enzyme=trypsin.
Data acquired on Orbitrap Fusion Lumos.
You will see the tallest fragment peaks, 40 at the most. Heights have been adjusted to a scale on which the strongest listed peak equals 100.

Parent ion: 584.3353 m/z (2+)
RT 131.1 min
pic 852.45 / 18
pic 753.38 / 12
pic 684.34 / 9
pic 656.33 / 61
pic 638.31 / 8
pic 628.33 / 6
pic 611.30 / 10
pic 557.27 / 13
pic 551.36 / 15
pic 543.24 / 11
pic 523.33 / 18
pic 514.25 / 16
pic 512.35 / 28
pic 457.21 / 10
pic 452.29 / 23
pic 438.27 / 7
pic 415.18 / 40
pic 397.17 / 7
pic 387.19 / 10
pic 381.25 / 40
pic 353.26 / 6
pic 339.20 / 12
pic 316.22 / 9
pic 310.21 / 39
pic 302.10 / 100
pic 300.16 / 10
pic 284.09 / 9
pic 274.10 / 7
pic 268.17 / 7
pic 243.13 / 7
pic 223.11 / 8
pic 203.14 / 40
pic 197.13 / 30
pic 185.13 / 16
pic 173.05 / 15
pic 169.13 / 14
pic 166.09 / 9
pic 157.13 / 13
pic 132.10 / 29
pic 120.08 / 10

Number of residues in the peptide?
It contains 12 residues.

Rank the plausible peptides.
DGEIVAAPVLAL, probability 99%

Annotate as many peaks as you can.
302.10: b3+
656.33: b7+
203.14: y2+
415.18: b4+
381.25: internal APVL
310.21: internal PVL
197.13: internal PV
132.10: y1+
512.35: y5+
852.45: b9+
514.25: b5+
185.13: y2-H2O+
173.05: b2+
169.13: internal PV-CO
753.38: b8+
339.20: internal VAAP
387.19: a4+
300.16: internal GEI
284.09: b3-H2O+
316.22: y3+
638.31: b7-H2O+
274.10: a3+
268.17: internal APV
243.13: internal EI
397.17: b4-H2O+
628.33: a7+

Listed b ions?
b2, b3, b4, b5, b7, b8 and b9.